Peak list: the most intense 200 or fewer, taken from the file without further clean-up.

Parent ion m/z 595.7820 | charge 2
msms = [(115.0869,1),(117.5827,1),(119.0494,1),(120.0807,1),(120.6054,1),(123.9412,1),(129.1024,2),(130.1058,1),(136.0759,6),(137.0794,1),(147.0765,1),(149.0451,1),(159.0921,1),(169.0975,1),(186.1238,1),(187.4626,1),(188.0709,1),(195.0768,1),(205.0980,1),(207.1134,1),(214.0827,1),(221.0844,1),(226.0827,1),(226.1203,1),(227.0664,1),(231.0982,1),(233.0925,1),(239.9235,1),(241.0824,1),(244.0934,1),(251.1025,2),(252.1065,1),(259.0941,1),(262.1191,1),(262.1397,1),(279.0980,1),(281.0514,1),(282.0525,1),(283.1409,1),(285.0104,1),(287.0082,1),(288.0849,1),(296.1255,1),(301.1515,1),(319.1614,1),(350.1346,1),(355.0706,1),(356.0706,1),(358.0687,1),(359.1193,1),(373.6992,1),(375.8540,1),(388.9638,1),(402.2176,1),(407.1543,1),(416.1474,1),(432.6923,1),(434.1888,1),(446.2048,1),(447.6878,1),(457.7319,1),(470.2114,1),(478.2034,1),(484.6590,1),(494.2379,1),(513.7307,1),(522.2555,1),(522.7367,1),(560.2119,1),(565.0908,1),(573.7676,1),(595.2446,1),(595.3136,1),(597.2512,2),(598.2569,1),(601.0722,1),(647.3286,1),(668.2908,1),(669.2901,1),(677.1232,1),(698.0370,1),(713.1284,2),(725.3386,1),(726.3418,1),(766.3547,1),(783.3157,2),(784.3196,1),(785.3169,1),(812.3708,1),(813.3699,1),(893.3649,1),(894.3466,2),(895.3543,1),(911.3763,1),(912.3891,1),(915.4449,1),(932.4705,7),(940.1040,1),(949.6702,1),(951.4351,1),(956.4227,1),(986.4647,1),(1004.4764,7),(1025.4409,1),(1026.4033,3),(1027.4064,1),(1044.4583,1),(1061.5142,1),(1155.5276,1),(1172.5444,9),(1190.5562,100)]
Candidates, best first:
* EEERTRQGW 0.90
PTMs: none | Molecular formula: C49H75N17O18 | Monoisotopic mass: 1189.5476 Da | Mass error: +1.6 ppm | Explained intensity: 61% | Bond coverage: 6 of 8 | Protein's organism: Homo sapiens | Neutral mass: 1189.549 Da | Order not fixed by the main ion series: T5-Q7
Peak assignments:
205.0980	y1
262.1191	y2
647.3286	y5
402.2176	y6++
932.4705	y7
1061.5142	y8
259.0941	b2
986.4647	b8
915.4449	y7-NH3
457.7319	y7-H2O++
522.2555	y8-H2O++
522.7367	y8-NH3++
241.0824	b2-H2O
231.0982	a2
1190.5562	p
159.0921	Imm-W

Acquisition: Source species: Homo sapiens. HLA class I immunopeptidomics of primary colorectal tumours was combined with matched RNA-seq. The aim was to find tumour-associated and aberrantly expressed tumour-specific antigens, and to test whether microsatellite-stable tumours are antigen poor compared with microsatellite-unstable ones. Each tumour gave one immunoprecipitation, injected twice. Conditions of this sample: material: primary tumor tissue (colon); clinical group: colorectal signet ring cell carcinoma; extract: HLA class I peptides (W6/32 immunoprecipitation). The peptides were measured without protease digestion. Tandem mass spectra were obtained on Orbitrap Ascend.